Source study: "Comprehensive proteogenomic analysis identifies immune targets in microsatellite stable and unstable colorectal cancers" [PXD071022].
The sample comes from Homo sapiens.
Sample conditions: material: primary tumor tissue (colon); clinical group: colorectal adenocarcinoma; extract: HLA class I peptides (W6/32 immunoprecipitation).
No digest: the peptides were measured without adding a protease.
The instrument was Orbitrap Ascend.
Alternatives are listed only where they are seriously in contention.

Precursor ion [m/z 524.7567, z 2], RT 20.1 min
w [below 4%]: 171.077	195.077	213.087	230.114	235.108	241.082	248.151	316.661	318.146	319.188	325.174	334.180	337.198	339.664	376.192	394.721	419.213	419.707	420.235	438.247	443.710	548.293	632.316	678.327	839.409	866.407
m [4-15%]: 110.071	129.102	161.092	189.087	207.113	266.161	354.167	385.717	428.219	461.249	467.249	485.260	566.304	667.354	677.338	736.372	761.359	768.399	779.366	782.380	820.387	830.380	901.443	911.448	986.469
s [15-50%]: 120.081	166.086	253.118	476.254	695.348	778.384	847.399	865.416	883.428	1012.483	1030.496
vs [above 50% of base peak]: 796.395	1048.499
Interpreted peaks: 796.395 = b(7)+; 865.416 = b(8)-H2O+; 883.428 = b(8)+; 253.118 = y(2)+; 778.384 = b(7)-H2O+; 695.348 = b(6)+; 166.086 = y(1)+; 120.081 = imm F; 110.071 = imm H; 566.304 = b(5)+; 266.161 = b(2)+; 189.087 = internal-TS; 768.399 = a(7)+; 911.448 = y(8)+; 677.338 = b(6)-H2O+; 161.092 = internal-TS-CO; 354.167 = y(3)+; 667.354 = a(6)+; 779.366 = b(7)-NH3+; 235.108 = y(2)-H2O+; 248.151 = b(2)-H2O+; 319.188 = b(3)-H2O+; 420.235 = b(4)-H2O+; 866.407 = b(8)-NH3+; 438.247 = b(4)+; 678.327 = b(6)-NH3+; 337.198 = b(3)+; 171.077 = internal-TS-H2O; 230.114 = internal-TQ; 339.664 = b(6)-NH3++; 548.293 = b(5)-H2O+
Top candidate: HKATQETSF (0.99)
Modifications: none
Molecular formula: C45H69N13O16
Calculated monoisotopic mass: 1047.4985 Da
Share of listed intensity explained: 55%
From protein: Nucleolus and neural progenitor protein (NEPRO, Q6NW34)
Neutral mass: 1047.499 Da
Residues whose order the peaks leave open: none